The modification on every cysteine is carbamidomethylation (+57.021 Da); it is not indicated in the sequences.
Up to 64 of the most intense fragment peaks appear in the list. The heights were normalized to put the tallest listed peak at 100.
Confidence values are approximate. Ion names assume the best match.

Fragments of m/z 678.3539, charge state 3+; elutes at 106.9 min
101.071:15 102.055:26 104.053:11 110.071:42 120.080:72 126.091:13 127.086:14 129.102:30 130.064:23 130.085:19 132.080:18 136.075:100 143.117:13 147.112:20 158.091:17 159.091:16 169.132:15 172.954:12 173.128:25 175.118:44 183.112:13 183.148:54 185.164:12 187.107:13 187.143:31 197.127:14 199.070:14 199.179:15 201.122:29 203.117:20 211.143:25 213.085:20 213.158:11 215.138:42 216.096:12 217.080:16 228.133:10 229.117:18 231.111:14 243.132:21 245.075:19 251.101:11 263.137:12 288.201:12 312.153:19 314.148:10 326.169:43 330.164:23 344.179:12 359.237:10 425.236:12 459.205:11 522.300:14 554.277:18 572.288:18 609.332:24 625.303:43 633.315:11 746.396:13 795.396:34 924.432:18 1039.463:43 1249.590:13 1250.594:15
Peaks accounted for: 175.118 y1 | 288.201 y2 | 359.237 y3 | 522.300 y4 | 609.332 y5 | 795.396 y7 | 924.432 y8 | 1039.463 y9 | 1249.590 y11 | 625.303 y11^2 | 243.132 b2 | 344.179 b3 | 572.288 b5 | 158.091 y1-17 | 326.169 b3-18 | 554.277 b5-18 | 215.138 a2 | 312.153 int(TID-18) | 330.164 int(TID) | 425.236 int(DIVP) | 459.205 int(ETID) | 102.055 immonium E | 136.075 immonium Y | 1250.594 y11 iso1
Peptide: IETIDIVPIDEGESYALR [very strong]
Modified residues: none | Calculated mass: 2032.0365 Da | Precursor error: +1.7 ppm | Residues the ladder does not order: I1-E2, I4-D5, I6-V7, P8-I9, G12-E13

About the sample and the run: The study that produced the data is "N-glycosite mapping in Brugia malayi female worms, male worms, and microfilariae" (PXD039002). Sample source (organism): Brugia malayi. The sample: material: microfilariae; time: microfilariae; treatment: PNGase F deglycosylation in 18O water; extract: total tryptic peptides (no enrichment). The enzyme used for digestion was trypsin. The measurements used Q Exactive as the mass spectrometer and HCD for fragmentation.